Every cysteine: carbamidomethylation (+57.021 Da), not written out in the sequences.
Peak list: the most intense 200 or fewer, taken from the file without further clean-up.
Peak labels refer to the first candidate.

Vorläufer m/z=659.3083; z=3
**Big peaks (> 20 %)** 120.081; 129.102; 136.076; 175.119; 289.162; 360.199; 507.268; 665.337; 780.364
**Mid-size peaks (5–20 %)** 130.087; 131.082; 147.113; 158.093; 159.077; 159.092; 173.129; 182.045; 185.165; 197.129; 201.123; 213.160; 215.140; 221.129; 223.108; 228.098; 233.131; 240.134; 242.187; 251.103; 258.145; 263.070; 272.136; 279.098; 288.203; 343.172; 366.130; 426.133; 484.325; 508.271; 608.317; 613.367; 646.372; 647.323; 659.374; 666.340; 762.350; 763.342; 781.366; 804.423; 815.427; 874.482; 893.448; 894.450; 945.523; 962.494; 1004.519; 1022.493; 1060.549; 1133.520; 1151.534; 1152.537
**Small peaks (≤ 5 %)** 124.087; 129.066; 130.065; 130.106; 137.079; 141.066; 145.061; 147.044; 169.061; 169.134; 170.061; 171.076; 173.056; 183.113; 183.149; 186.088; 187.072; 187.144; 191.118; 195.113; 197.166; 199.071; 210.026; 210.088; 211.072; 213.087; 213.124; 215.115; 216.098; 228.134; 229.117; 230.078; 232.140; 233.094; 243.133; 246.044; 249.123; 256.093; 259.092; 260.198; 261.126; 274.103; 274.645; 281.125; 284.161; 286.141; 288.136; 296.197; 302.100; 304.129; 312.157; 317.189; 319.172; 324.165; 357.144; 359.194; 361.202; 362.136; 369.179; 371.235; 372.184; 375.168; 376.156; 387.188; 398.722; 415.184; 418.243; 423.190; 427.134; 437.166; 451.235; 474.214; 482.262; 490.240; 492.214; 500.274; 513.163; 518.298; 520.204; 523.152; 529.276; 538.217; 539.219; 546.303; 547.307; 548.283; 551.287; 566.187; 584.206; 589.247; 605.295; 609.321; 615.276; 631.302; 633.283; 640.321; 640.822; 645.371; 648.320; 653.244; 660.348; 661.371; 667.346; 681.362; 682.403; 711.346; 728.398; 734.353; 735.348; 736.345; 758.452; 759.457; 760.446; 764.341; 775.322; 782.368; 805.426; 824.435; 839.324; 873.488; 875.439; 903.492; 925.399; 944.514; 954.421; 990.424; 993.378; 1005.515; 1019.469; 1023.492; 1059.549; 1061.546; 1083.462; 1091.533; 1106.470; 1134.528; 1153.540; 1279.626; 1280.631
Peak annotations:
- 120.081: imm. F
- 129.066: AG internal
- 131.082: a2
- 136.076: imm. Y
- 137.079: imm. Y iso1
- 141.066: b2-H2O
- 145.061: N[Deamidated]G-CO internal
- 158.093: y1-NH3
- 159.077: b2
- 173.056: N[Deamidated]G internal
- 175.119: y1
- 186.088: AGG internal
- 201.123: LN[Deamidated]-CO internal
- 215.115: y2-NH3
- 215.140: EL-CO internal
- 221.129: TF-CO internal
- 223.108: SY-CO internal
- 229.117: LN[Deamidated] internal
- 232.140: y2
- 233.094: SY-H2O internal
- 233.131: M[Oxidation]I-CO internal
- 240.134: KE-H2O internal
- 242.187: IK internal
- 243.133: EL internal
- 249.123: TF internal
- 251.103: SY internal
- 256.093: N[Deamidated]GT-H2O internal
- 258.145: KE internal
- 259.092: EE internal
- 261.126: M[Oxidation]I internal
- 263.070: DM[Oxidation] internal
- 272.136: y3-NH3
- 274.103: N[Deamidated]GT internal
- 279.098: YD internal
- 286.141: LN[Deamidated]G internal
- 289.162: y3
- 304.129: b3-H2O
- 324.165: y7-H2O++
- 343.172: y4-NH3
- 360.199: y4
- 361.202: y4 iso1
- 366.130: SYD internal
- 369.179: KEE-H2O internal
- 376.156: DM[Oxidation]I internal
- 387.188: KEE internal
- 415.184: ELN[Deamidated]G internal
- 426.133: YDM[Oxidation] internal
- 427.134: YDM[Oxidation] internal iso1
- 437.166: b4
- 490.240: y5-NH3
- 500.274: IKEE internal
- 507.268: y5
- 508.271: y5 iso1
- 513.163: SYDM[Oxidation] internal
- 520.204: b5-CH4SO
- 539.219: YDM[Oxidation]I internal
- 566.187: b5-H2O
- 584.206: b5
- 608.317: y6
- 609.321: y6 iso1
- 640.321: y12++
- 640.822: y12++ iso1
- 647.323: y7-H2O
- 665.337: y7
- 666.340: y7 iso1
- 667.346: y7 iso2
- 762.350: y8-H2O
- 763.342: y8-NH3
- 764.341: y8-NH3 iso1
- 780.364: y8
- 781.366: y8 iso1
- 782.368: y8 iso2
- 875.439: y9-H2O
- 893.448: y9
- 894.450: y9 iso1
- 954.421: b8
- 1019.469: b9-CH4SO
- 1022.493: y10
- 1023.492: y10 iso1
- 1083.462: b9
- 1133.520: y11-H2O
- 1134.528: y11-H2O iso1
- 1151.534: y11
- 1152.537: y11 iso1
- 1153.540: y11 iso2
- 1279.626: y12
- 1280.631: y12 iso1
Top candidate: ASYDM[Oxidation]IKEELN[Deamidated]GTFAGGR
Estimated confidence: almost certain
Chemical formula: C84H130N22O31S
Theoretical neutral mass: 1974.8993 Da
Error: +1.9 ppm
Share of listed intensity explained: 64%
Bond coverage: 15 of 17
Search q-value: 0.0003
Source protein: Membrane lipoprotein TmpC, putative (TDE_1950, Q73LB5)
Species: Treponema denticola
Measured neutral mass: 1974.903 Da

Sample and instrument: Source species: Treponema denticola ATCC 35405. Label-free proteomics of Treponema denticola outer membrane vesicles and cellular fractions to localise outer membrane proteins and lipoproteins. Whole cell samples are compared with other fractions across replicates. Sample conditions: strain: ATCC 35405. The proteins were cleaved with trypsin. Acquired on Q Exactive with HCD.